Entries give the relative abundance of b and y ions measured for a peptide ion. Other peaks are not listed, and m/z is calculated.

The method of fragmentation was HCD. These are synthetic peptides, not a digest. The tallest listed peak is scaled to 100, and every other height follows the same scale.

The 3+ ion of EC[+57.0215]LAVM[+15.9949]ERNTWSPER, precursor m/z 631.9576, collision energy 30
175.119	10	y1
290.081	19	b2
401.214	7	y3
403.165	4	b3
488.246	12	y4
523.262	9	y8²⁺
587.784	14	y9²⁺
661.301	55	y10²⁺
674.326	8	y5
710.836	72	y11²⁺
746.354	100	y12²⁺
775.373	3	y6
802.896	71	y13²⁺
882.911	5	y14²⁺
889.416	4	y7

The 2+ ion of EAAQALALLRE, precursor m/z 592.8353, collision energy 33
148.060	5	y1
201.087	35	b2
272.124	69	b3
304.162	33	y2
400.183	30	b4
417.246	27	y3
471.220	57	b5
530.330	36	y4
584.304	16	b6
601.367	76	y5
655.341	15	b7
714.451	74	y6
785.488	100	y7
913.547	55	y8
984.584	8	y9

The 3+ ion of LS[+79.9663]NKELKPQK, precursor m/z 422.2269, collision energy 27
147.113	17	y1
186.616	3	y3²⁺
250.663	2	y4²⁺
275.171	5	y2
307.205	22	y5²⁺
372.224	100	y3
435.774	17	y7²⁺
492.795	8	y8²⁺
500.319	24	y4
576.295	4	y9²⁺
613.403	27	y5
652.270	3	b5
742.446	47	y6
870.541	4	y7

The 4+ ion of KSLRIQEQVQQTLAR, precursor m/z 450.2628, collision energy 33
175.119	40	y1
180.124	2	y3²⁺
200.139	2	b5³⁺
216.134	1	b2
230.648	1	y4²⁺
246.156	40	y2
328.526	1	b8³⁺
359.240	48	y3
363.735	8	b6²⁺
428.256	32	b7²⁺
460.288	66	y4
485.319	2	b4
492.285	100	b8²⁺
541.819	35	b9²⁺
588.346	51	y5
605.849	13	b10²⁺
669.878	1	b11²⁺
716.405	8	y6
726.462	6	b6
983.563	8	b8
1082.632	3	b9

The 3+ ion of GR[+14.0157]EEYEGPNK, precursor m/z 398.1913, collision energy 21
147.113	3	y1
179.608	4	y3²⁺
208.119	11	y4²⁺
228.146	3	b2
243.619	3	b4²⁺
261.156	4	y2
272.640	1	y5²⁺
325.151	13	b5²⁺
354.172	4	y6²⁺
357.188	7	b3
358.208	18	y3
389.672	12	b6²⁺
415.230	100	y4
418.183	4	b7²⁺
486.231	60	b4
544.273	42	y5
649.294	41	b5
707.336	6	y6
778.337	6	b6
835.358	2	b7

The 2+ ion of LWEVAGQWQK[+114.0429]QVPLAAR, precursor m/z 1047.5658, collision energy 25
175.119	8	y1
246.156	9	y2
300.171	10	b2
317.193	8	y3
429.213	19	b3
430.277	2	y4
527.330	100	y5
528.282	6	b4
599.319	9	b5
626.398	18	y6
655.870	2	y10²⁺
656.340	4	b6
719.899	2	y11²⁺
748.410	8	y12²⁺
754.457	15	y7
783.929	14	y13²⁺
784.399	17	b7
833.463	17	y14²⁺
889.473	2	b14²⁺
897.984	17	y15²⁺
970.478	8	b8
991.024	17	y16²⁺
996.595	17	y8
1098.537	6	b9
1124.653	20	y9
1310.733	28	y10
1340.675	7	b10
1438.791	8	y11
1468.733	7	b11
1495.813	27	y12
1566.850	17	y13
1567.802	33	b12
1665.918	5	y14
1777.938	3	b14
1794.961	3	y15
1848.976	3	b15

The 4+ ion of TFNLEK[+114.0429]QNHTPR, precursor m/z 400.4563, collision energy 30
175.119	26	y1
249.123	36	b2
255.643	13	y4²⁺
272.172	100	y2
312.664	12	y5²⁺
363.166	22	b3
373.219	72	y3
376.694	9	y6²⁺
412.886	15	y9³⁺
424.219	4	b6²⁺
450.901	4	y10³⁺
475.569	19	b11³⁺
476.250	9	b4
488.248	4	b7²⁺
497.762	67	y7²⁺
510.278	34	y4
545.270	9	b8²⁺
562.284	72	y8²⁺
618.826	92	y9²⁺
624.321	55	y5
675.847	28	y10²⁺
752.380	42	y6
994.518	6	y7
1123.560	5	y8

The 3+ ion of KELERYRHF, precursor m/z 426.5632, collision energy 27
166.086	4	y1
303.145	3	y2
389.709	2	y5²⁺
454.230	2	y6²⁺
488.272	3	b7²⁺
510.772	25	y7²⁺
556.802	2	b8²⁺
575.294	100	y8²⁺
622.310	2	y4

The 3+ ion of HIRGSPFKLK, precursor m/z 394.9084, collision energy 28
147.113	75	y1
204.129	3	b3²⁺
232.640	4	b4²⁺
251.150	9	b2
260.197	31	y2
276.156	14	b5²⁺
316.710	8	y5²⁺
324.682	18	b6²⁺
388.292	4	y3
398.217	25	b7²⁺
462.264	100	b8²⁺
464.273	3	b4
466.787	4	y8²⁺
518.806	56	b9²⁺
523.329	52	y9²⁺
535.360	4	y4
551.305	15	b5
632.413	7	y5
648.358	3	b6
776.466	2	y7
795.426	81	b7
923.521	11	b8

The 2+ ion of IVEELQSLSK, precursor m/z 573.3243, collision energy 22
213.160	48	b2
234.145	5	y2
342.202	7	b3
434.261	7	y4
467.248	6	y8²⁺
471.245	6	b4
516.782	8	y9²⁺
562.320	9	y5
584.329	3	b5
675.404	9	y6
712.388	1	b6
804.446	16	y7
933.489	100	y8
1032.557	13	y9